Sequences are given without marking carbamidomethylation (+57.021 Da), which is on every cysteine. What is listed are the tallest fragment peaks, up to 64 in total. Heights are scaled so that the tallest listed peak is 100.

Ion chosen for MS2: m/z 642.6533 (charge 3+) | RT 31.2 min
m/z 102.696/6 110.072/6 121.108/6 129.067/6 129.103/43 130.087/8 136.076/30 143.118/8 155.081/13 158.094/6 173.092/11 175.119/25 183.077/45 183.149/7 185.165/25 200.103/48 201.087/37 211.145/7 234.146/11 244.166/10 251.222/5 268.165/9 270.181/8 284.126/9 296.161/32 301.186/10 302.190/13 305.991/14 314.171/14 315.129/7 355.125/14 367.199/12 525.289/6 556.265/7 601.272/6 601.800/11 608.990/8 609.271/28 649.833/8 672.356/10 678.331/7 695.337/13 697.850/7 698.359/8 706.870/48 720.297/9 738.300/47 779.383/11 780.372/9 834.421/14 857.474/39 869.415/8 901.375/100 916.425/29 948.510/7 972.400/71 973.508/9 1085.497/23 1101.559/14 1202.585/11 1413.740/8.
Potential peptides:
- AQANEPLTEDGKFVNHR | 0.99
Mass error: -0.6 ppm
Observed mass: 1924.938 Da
Residues whose order the peaks leave open: A1-Q2, A3-E5, P6-L7, E9-D10, G11-K12, V14-H16
Annotation: 175.119: y1, 525.289: y4, 672.356: y5, 857.474: y7, 1101.559: y9, 1202.585: y10, 601.800: y10(2+), 706.870: y12(2+), 200.103: b2, 158.094: y1-NH3, 649.833: y11-NH3(2+), 698.359: y12-NH3(2+), 183.077: b2-NH3, 315.129: ANE internal, 556.265: PLTED internal, 110.072: Imm-H

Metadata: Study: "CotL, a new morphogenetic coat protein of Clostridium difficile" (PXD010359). Sampled organism(s): Clostridioides difficile 630. The sample: strain: 630; material: spores; extract: total spore proteins, urea 8 M. Proteins were cut into peptides with trypsin. Measured on Q Exactive HF (HCD).